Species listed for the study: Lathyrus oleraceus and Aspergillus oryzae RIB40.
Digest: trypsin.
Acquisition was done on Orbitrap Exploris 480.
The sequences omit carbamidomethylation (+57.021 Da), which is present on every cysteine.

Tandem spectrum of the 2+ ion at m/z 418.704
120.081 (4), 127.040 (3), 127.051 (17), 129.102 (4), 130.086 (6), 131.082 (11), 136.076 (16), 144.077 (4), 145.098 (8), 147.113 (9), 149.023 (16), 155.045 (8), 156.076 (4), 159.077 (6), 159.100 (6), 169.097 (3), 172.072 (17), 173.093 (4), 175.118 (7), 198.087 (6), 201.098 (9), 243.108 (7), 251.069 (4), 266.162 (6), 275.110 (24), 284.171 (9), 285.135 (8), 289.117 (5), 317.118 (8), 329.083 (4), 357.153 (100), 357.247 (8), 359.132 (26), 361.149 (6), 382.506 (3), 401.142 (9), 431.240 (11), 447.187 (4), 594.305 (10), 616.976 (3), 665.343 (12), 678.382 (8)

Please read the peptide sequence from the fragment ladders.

The precursor's neutral mass is 835.393 Da, given m/z 418.704 and charge 2+.

y series read C-terminus first; origin at water plus a proton (19.018):
y1 147.113: +128.095 = K
y2 284.171: +137.058 = H
y3 431.240: +147.069 = F
y4 594.305: +163.065 = Y
y5 665.343: +71.038 = A
Intact peptide (MH+) less the final y ion: 171.06 = a gap that may be G + N (this step gives no order)

Take a proton (1.007) as the start and read the b series from the N-terminus:
b2 172.072: +171.065 = a gap that may be G + N (this step gives no order)
b3 243.108: +71.036 = A

From these steps alone: <171.065>AYFHK.

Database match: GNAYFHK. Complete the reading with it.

GN weighs 171.064, for the gap of 171.065.
The peptide's calculated mass is 835.398 Da.

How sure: 99%
Interpreted peaks:
b2: 172.072
imm Y: 136.076
y5: 665.343
y3: 431.240
y4: 594.305
y2: 284.171
y1: 147.113
b2-NH3: 155.045
b3: 243.108
y1-NH3: 130.086
y2-H2O: 266.162
y1-H2O: 129.102
imm F: 120.081
a2: 144.077